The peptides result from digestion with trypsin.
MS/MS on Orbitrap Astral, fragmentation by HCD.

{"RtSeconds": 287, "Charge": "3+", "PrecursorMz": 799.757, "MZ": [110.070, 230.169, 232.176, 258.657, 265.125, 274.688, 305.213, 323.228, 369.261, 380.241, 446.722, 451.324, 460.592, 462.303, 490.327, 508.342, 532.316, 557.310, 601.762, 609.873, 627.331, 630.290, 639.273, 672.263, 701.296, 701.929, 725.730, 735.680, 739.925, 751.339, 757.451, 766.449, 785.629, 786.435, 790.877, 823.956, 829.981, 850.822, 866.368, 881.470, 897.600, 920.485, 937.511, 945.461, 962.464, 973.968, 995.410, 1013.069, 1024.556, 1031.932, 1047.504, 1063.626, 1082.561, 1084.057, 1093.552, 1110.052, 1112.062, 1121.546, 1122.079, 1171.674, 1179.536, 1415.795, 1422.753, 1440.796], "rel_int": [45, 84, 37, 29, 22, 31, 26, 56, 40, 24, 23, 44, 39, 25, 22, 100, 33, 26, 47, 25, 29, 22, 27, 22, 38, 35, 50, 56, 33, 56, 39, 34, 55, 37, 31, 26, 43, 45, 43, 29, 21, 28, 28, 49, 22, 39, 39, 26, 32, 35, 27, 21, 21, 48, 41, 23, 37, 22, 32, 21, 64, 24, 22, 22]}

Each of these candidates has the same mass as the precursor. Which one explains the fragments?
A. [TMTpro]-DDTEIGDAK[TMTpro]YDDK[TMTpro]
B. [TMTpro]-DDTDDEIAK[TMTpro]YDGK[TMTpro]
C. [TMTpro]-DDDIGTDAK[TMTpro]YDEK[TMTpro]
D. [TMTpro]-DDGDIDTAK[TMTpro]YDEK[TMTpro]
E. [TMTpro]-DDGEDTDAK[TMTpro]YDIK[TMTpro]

Result: B, [TMTpro]-DDTDDEIAK[TMTpro]YDGK[TMTpro].

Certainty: 99%
Matched peaks:
intact tag	305.213
y1	451.324
y2-H2O	490.327
y2	508.342
y5++	609.873
y7++	701.929
b4	751.339
y8-H2O++	757.451
y8++	766.449
y4	786.435
y9++	823.956
b5	866.368
y10++	881.470
b11++	945.461
b12++	973.968
b6	995.410
b8	1179.536